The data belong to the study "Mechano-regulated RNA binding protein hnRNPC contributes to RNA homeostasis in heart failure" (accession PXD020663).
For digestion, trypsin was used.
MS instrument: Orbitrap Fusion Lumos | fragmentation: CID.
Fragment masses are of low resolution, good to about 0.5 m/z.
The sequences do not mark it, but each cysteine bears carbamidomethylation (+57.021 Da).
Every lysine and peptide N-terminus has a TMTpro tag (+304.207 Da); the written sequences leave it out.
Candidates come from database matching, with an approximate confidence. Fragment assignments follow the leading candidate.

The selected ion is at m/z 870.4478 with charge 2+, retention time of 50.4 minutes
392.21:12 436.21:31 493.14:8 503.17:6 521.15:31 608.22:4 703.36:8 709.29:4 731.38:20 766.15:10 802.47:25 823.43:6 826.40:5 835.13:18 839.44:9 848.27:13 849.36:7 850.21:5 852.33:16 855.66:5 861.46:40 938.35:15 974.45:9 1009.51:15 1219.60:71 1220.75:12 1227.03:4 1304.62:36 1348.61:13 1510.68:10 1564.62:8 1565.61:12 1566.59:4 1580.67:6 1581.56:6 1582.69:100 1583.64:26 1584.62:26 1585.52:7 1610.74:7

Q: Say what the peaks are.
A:
392.21,b1
436.21,y3
493.14,a2
503.17,b2-H2O
521.15,b2
608.22,y5
703.36,a4
709.29,y6
731.38,b4
766.15,y7
802.47,b5
861.46,precursor-H2O 2+
938.35,y9
974.45,b7
1009.51,y10
1219.60,y12
1220.75,y12 iso1
1304.62,b11
1348.61,y13
1565.61,b13
1566.59,b13 iso1

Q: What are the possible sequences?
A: SEPLAATGTGDFNR
Confidence: confident
Competing matches: none

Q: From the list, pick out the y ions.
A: y3, y5, y6, y7, y9, y10, y12 and y13.

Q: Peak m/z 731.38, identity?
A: That's b4 at m/z 731.38, in other words the first 4 residues (SEPL), charge 1+.

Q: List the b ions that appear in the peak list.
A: b1, b2, b4, b5, b7, b11 and b13.

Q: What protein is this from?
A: Thrombospondin-4 (THBS4, P35443), residues 208 to 221.